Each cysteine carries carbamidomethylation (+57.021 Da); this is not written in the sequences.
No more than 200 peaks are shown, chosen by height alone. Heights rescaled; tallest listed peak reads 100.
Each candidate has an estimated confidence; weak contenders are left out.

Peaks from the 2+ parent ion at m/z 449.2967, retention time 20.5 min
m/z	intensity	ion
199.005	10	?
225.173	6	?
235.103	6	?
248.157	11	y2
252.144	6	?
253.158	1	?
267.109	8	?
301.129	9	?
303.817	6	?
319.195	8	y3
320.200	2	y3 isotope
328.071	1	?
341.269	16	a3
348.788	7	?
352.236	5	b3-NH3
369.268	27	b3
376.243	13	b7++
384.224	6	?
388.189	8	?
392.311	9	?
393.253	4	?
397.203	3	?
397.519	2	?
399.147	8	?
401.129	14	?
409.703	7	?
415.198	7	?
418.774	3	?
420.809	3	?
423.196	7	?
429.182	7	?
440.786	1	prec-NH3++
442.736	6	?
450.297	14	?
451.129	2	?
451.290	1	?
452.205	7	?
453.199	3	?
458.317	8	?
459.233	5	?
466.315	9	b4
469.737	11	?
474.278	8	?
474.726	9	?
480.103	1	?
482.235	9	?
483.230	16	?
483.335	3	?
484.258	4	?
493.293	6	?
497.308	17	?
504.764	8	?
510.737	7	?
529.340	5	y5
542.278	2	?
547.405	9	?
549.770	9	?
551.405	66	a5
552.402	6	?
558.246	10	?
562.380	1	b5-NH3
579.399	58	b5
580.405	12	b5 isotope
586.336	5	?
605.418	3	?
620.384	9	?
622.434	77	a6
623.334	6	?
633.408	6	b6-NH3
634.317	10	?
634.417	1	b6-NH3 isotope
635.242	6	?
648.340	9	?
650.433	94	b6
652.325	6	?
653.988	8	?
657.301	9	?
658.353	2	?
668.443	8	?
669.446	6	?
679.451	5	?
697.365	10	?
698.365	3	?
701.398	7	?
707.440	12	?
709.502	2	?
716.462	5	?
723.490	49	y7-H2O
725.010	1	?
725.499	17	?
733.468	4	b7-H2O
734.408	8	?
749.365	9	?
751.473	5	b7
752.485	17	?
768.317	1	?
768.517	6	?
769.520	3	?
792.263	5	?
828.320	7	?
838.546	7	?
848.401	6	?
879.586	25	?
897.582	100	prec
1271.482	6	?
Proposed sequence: RLVPLATK (0.95)
Mods: none
Chemical formula: C41H76N12O10
Explained intensity: 50%
Backbone bonds with an ion: 5 of 7
Species: Flavobacterium johnsoniae

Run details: Species sampled: Flavobacterium johnsoniae. The digest was prepared with trypsin. MS used: timsTOF Pro.